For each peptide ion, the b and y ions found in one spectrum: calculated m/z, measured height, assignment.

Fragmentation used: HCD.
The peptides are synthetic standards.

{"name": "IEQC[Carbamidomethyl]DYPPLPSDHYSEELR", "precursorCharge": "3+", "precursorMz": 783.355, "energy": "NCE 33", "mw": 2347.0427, "peaks": [[770.376,100,"y13 2+"],[1232.554,52,"y10"],[616.781,37,"y10 2+"],[933.442,19,"y7"],[1442.691,18,"y12"],[288.203,12,"y2"],[721.849,11,"y12 2+"],[243.134,11,"b2"],[796.384,9,"y6"],[1539.744,8,"y13"],[633.320,7,"y5"],[371.193,7,"b3"],[1345.638,6,"y11"],[673.323,5,"y11 2+"],[175.119,5,"y1"],[1135.501,5,"y9"],[851.907,4,"y14 2+"],[646.250,3,"b5"],[467.225,3,"y7 2+"],[417.246,3,"y3"],[809.313,3,"b6"],[1048.469,3,"y8"],[568.254,3,"y9 2+"],[989.436,2,"y16 2+"],[524.738,2,"y8 2+"],[531.223,1,"b4"],[546.288,1,"y4"],[909.421,1,"y15 2+"],[1817.834,1,"y15"]]}

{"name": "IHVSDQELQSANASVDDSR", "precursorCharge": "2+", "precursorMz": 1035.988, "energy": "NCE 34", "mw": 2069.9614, "peaks": [[251.150,100,"b2"],[262.151,56,"y2"],[350.219,43,"b3"],[1721.757,25,"y16"],[1021.454,21,"y10"],[377.178,19,"y3"],[809.379,15,"b7"],[1262.597,14,"y12"],[1820.826,14,"y17"],[1149.513,13,"y11"],[1391.640,12,"y13"],[1519.698,12,"y14"],[863.385,11,"y8"],[934.422,11,"y9"],[552.278,10,"b5"],[175.119,10,"y1"],[979.446,9,"y18 2+"],[678.305,9,"y6"],[922.463,8,"b8"],[680.336,8,"b6"],[749.342,7,"y7"],[492.205,6,"y4"],[1050.521,5,"b9"],[1393.671,4,"b13"],[437.251,4,"b4"],[1634.725,3,"y15"],[1137.553,2,"b10"],[591.273,2,"y5"]]}

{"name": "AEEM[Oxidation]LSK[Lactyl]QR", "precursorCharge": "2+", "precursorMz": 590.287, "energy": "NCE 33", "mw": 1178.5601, "peaks": [[590.326,100,"y4"],[703.410,67,"y5"],[201.087,37,"b2"],[503.294,28,"y3"],[979.488,23,"y7"],[850.445,22,"y6"],[303.178,20,"y2"],[330.130,15,"b3"],[175.119,15,"y1"],[477.165,9,"b4"],[425.726,3,"y6 2+"],[352.208,2,"y5 2+"],[490.247,2,"y7 2+"],[1108.530,1,"y8"],[295.666,1,"y4 2+"]]}

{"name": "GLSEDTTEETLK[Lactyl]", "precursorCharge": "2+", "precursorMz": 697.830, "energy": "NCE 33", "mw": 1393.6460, "peaks": [[1008.473,100,"y8"],[1224.548,68,"y10"],[893.446,47,"y7"],[171.113,43,"b2"],[792.399,35,"y6"],[1137.516,30,"y9"],[691.351,24,"y5"],[258.145,16,"b3"],[562.308,7,"y4"],[502.214,3,"b5"],[387.187,2,"b4"]]}